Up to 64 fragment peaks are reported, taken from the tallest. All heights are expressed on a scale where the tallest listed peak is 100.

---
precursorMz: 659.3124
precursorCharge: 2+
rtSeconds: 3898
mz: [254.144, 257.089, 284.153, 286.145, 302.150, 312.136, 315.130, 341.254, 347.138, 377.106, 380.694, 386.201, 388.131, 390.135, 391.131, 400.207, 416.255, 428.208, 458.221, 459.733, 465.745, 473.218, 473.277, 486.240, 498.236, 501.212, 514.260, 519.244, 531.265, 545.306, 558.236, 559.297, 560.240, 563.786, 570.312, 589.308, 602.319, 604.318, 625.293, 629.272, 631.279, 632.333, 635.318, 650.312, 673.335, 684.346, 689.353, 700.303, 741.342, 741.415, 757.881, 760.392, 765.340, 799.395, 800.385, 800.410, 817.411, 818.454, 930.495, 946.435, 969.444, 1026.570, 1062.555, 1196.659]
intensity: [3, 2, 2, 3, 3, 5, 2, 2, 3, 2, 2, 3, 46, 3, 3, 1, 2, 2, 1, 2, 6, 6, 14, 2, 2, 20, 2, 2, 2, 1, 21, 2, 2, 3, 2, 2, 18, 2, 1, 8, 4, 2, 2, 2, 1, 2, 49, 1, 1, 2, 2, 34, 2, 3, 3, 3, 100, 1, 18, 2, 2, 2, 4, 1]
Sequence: C(+39.99)IMLGASEGLQR
Estimated confidence: moderate
Also possible: none close
Explained peaks:
- b2, 257.09
- y2-NH3, 286.15
- internal MLG, 302.15
- y7^2, 380.69
- b3, 388.13
- y8-H2O^2, 400.21
- y3, 416.26
- internal EGLQ, 428.21
- y9^2, 465.75
- a4, 473.22
- y4, 473.28
- b4, 501.21
- y10^2, 531.27
- b5, 558.24
- y5, 602.32
- b6, 629.27
- precursor-H2O^2, 650.31
- y6, 689.35
- y7, 760.39
- y8-H2O, 799.40
- y8-NH3, 800.39
- y8, 817.41
- y9, 930.50

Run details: Digestion protease: trypsin.